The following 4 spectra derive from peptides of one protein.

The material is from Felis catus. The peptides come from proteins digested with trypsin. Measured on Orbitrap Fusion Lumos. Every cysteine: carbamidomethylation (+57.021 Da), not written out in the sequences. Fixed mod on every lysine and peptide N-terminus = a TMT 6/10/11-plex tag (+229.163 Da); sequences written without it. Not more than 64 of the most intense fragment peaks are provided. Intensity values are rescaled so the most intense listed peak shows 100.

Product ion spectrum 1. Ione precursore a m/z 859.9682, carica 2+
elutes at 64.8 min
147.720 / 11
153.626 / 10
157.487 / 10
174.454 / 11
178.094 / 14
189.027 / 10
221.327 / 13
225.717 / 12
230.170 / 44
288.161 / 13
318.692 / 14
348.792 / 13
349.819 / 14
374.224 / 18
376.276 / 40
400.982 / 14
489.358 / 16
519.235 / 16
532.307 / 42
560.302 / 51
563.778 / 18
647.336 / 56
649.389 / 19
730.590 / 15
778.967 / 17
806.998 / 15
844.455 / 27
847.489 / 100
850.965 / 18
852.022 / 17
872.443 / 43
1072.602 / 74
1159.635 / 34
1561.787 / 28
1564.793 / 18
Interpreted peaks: 376.28 is y_1; 489.36 is y_2; 649.39 is y_3; 847.49 is y_5; 1072.60 is y_7; 1159.64 is y_8; 374.22 is b_2; 560.30 is b_3; 647.34 is b_4; 872.44 is b_6; 532.31 is a_3; 844.46 is a_6; 850.97 is prec-18^2; 230.17 is tag ion
Peptide call: SGWSPQPTCIK
Confidence: very strong

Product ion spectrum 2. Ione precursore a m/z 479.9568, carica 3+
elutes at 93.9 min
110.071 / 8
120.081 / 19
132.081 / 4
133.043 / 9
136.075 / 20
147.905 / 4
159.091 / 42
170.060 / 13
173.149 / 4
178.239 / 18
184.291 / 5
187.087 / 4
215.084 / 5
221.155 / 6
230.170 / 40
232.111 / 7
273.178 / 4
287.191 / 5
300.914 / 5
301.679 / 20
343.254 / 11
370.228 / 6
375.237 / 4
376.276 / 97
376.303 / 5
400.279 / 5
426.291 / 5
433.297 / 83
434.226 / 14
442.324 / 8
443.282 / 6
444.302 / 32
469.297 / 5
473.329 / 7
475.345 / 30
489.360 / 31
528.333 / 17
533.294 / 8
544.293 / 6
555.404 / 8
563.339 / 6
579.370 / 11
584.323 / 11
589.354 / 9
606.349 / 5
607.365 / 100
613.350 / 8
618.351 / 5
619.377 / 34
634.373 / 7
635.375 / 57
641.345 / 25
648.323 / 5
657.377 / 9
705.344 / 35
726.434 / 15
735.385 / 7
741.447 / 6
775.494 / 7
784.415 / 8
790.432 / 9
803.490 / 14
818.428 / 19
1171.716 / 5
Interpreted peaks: 376.28 is y_1; 475.35 is y_2; 635.38 is y_3; 343.25 is b_1; 444.30 is b_2; 607.37 is b_3; 803.49 is b_5; 618.35 is y_3-17; 426.29 is b_2-18; 589.35 is b_3-18; 579.37 is a_3; 775.49 is a_5; 133.04 is C(cam) immonium; 136.08 is Y immonium; 230.17 is tag ion
Peptide call: LTYPVCVK
Confidence: very strong

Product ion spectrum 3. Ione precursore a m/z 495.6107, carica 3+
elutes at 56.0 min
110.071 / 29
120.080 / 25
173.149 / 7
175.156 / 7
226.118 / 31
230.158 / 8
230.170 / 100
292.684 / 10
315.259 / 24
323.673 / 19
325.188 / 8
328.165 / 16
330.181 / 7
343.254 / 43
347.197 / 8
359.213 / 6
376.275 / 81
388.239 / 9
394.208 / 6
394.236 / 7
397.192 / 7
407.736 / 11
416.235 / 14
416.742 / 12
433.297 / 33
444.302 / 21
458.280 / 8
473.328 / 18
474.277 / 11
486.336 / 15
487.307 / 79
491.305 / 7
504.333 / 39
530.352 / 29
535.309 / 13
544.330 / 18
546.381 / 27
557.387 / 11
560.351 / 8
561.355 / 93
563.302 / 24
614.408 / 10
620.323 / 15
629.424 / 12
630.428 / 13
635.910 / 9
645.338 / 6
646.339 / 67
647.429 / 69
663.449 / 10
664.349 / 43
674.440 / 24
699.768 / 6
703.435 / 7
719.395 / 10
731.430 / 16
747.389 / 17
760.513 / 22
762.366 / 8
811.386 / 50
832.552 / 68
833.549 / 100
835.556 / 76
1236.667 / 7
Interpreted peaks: 376.28 is y_1; 504.33 is y_2; 561.36 is y_3; 674.44 is y_4; 359.21 is b_1; 416.24 is b_2; 563.30 is b_3; 664.35 is b_4; 811.39 is b_5; 487.31 is y_2-17; 544.33 is y_3-17; 646.34 is b_4-18; 747.39 is b_5-64; 388.24 is a_2; 474.28 is prec-64^3; 120.08 is F immonium; 230.17 is tag ion
Peptide call: EGFTM(+15.99)IGQK
Confidence: very strong

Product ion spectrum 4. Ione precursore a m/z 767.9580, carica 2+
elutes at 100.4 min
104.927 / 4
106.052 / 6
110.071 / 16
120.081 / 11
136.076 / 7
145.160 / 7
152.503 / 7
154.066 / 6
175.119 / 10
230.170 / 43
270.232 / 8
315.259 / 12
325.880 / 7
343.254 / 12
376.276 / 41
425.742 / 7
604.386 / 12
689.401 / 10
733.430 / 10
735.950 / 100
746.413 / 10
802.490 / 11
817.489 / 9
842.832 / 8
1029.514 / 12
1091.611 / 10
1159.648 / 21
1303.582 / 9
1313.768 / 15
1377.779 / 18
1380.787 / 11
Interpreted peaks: 376.28 is y_1; 604.39 is y_3; 733.43 is y_4; 1091.61 is y_8; 343.25 is b_1; 689.40 is b_5; 802.49 is b_6; 1159.65 is b_9; 315.26 is a_1; 230.17 is tag ion
Peptide call: LTSSALELDK
Confidence: very strong

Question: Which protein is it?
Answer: Sushi domain-containing protein (CFH, A0ABI7ZF47).

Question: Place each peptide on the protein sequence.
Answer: LTSSALELDK (157-166), SGWSPQPTCIK (497-507), EGFTMIGQK (721-729), LTYPVCVK (1171-1178).

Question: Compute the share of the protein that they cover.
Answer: 38 of 1181 residues covered (3%).